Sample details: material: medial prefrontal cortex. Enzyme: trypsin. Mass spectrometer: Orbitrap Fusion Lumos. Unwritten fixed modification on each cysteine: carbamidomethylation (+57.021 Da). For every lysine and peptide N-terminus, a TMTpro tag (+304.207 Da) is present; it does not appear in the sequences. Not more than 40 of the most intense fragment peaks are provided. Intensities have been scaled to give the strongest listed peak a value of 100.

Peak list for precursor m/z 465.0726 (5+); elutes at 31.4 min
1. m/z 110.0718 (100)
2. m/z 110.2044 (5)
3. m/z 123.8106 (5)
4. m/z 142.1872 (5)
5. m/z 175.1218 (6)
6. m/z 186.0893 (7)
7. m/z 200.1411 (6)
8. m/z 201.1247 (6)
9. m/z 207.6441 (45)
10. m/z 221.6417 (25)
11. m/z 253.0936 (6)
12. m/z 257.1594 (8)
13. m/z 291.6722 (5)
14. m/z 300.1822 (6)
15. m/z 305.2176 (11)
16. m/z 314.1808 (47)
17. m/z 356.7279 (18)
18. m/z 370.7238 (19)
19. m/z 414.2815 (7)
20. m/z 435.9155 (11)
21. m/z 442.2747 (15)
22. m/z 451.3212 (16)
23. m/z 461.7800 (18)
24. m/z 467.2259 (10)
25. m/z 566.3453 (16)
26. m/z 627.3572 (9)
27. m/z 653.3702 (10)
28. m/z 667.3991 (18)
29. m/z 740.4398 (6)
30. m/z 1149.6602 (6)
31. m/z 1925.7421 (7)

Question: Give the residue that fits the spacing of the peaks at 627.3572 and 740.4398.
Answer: Subtraction gives 113.0826, which matches the residue mass of leucine or isoleucine (L/I) (113.0841).

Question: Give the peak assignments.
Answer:
m/z 451.3212: y1
m/z 566.3453: y2
m/z 667.3991: y3
m/z 442.2747: b1
m/z 221.6417: b1^2
m/z 257.1594: b2^2
m/z 627.3572: b3
m/z 314.1808: b3^2
m/z 740.4398: b4
m/z 370.7238: b4^2
m/z 653.3702: b9^2
m/z 435.9155: b9^3
m/z 461.7800: b6-H2O^2
m/z 414.2815: a1
m/z 186.0893: AN internal
m/z 201.1247: VT internal
m/z 253.0936: HD internal
m/z 467.2259: TLHD internal
m/z 110.0718: imm H
m/z 305.2176: cleaved tag

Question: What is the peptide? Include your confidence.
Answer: HANIVTLHDIVHTDK [99%]

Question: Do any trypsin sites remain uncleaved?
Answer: No.

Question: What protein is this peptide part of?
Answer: Cyclin-dependent kinase 17 (Cdk17, Q8K0D0), residues 247 to 261.

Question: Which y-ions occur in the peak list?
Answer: y1, y2 and y3.

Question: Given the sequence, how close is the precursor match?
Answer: Calculated m/z: 465.0702; error: +5.1 ppm.